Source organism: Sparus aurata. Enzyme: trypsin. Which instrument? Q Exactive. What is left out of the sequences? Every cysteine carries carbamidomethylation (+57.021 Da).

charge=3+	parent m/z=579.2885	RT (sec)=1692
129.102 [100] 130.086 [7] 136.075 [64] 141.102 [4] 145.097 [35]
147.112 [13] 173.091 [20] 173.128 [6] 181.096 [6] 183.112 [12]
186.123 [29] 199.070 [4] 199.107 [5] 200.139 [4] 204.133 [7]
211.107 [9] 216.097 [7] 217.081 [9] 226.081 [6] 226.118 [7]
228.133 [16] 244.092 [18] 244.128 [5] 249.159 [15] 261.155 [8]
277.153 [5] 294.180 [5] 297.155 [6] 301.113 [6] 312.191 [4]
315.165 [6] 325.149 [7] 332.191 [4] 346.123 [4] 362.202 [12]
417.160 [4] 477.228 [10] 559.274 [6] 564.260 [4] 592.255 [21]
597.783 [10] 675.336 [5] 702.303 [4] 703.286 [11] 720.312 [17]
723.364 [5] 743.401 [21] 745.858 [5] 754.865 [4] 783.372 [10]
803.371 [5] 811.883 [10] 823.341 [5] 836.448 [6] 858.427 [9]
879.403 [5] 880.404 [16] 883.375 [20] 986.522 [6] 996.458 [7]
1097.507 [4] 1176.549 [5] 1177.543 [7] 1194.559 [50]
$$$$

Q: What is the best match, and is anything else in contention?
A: INEGKPTLYQDDTNK
Estimated probability: 99%
Lower-ranked matches: none in contention

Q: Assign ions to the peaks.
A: 129.10 y1-H2O; 136.08 imm(Y); 1194.56 y10; 186.12 internal GK; 592.26 y5; 173.09 y3-NH3^2; 883.38 y7; 244.09 internal NE; 720.31 y6; 228.13 b2; 249.16 internal LY-CO; 147.11 y1; 362.20 y3; 703.29 y6-NH3; 811.88 y14^2; 597.78 y10^2; 477.23 y4; 217.08 internal DT; 211.11 b2-NH3; 261.16 y2; 216.10 internal TN; 130.09 y1-NH3; 1177.54 y10-NH3; 996.46 y8; 181.10 internal PT-H2O; 836.45 b8-NH3; 315.17 internal EGK; 226.08 internal NE-H2O; 297.16 internal EGK-H2O; 301.11 internal NEG; 745.86 y13-H2O^2; 277.15 internal LY; 723.36 b7-NH3; 294.18 internal PTL-H2O; 1176.55 y10-H2O; 244.13 y2-NH3; 803.37 y14-NH3^2; 199.11 internal PT; 312.19 internal PTL; 754.87 y13^2; 1097.51 y9; 200.14 a2; 702.30 y6-H2O; 199.07 internal DT-H2O

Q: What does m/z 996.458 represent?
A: m/z 996.458 corresponds to y8, i.e. the last 8 residues (LYQDDTNK), charge 1+.

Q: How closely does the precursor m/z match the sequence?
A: Calculated m/z: 579.2881; error: +0.7 ppm.